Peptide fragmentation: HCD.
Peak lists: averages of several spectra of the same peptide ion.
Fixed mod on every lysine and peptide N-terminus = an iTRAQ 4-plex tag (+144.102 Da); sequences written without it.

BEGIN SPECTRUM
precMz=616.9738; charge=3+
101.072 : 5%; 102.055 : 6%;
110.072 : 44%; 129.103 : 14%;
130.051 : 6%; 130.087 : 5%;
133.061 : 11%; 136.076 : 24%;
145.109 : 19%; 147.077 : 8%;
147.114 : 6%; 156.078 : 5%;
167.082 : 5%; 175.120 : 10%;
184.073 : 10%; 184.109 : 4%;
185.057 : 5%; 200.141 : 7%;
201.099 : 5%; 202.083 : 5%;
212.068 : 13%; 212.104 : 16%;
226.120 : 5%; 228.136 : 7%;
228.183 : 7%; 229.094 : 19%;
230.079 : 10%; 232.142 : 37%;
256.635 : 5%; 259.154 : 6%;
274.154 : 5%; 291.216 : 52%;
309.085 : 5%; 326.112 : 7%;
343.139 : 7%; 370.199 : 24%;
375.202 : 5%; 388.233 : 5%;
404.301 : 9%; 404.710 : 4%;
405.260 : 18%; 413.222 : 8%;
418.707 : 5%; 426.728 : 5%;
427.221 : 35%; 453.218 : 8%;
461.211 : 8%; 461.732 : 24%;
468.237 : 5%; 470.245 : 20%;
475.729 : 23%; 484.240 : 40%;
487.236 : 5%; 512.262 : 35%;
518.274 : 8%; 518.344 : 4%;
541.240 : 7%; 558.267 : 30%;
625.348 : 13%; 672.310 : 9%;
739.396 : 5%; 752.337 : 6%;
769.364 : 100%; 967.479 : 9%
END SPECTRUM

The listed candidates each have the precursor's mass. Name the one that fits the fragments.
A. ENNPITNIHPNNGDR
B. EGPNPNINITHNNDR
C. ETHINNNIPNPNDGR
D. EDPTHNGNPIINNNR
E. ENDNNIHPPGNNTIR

The answer is C. For the b and y ions, the match counts are 5 for A, 2 for B, 16 for C, 2 for D and 2 for E.

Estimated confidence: almost certain, 99%
Annotation: 175.120 (y1); 232.142 (y2); 461.211 (y4); 558.267 (y5); 672.310 (y6); 769.364 (y7); 274.154 (b1); 375.202 (b2); 512.262 (b3); 256.635 (b3(2+)); 625.348 (b4); 739.396 (b5); 370.199 (b5(2+)); 427.221 (b6(2+)); 967.479 (b7); 484.240 (b7(2+)); 541.240 (y5-17); 752.337 (y7-17); 418.707 (b6-17(2+)); 475.729 (b7-17(2+)); 184.109 (PN-28 internal); 200.141 (IN-28 internal); 201.099 (NN-28 internal); 202.083 (ND-28 internal); 212.104 (PN internal); 228.136 (IN internal); 229.094 (NN internal); 230.079 (ND internal); 343.139 (NNN internal); 102.055 (immonium E); 110.072 (immonium H); 145.109 (tag ion)